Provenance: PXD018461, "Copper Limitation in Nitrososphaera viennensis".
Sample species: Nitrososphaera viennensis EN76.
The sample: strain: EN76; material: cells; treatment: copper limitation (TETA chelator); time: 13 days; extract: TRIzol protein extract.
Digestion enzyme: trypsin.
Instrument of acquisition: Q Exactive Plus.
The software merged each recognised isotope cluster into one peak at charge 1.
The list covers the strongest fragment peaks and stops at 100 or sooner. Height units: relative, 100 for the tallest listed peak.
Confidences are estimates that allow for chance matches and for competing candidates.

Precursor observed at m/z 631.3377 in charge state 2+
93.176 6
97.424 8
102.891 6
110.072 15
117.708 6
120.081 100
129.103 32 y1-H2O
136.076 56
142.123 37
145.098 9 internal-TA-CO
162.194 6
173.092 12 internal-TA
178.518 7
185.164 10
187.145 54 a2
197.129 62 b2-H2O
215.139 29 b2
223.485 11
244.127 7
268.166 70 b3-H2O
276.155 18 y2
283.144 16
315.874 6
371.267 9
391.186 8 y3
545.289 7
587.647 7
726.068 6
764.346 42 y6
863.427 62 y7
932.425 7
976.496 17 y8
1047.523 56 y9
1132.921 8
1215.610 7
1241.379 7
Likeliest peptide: LTALVEMLDEK 0.99
PTMs: none | Chemical formula: C55H96N12O19S | Calculated mass: 1260.6635 Da | Precursor mass error: -2.1 ppm | Backbone bonds with an ion: 6 of 10 | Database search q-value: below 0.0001 | Protein's organism: Nitrososphaera viennensis | Observed mass: 1260.661 Da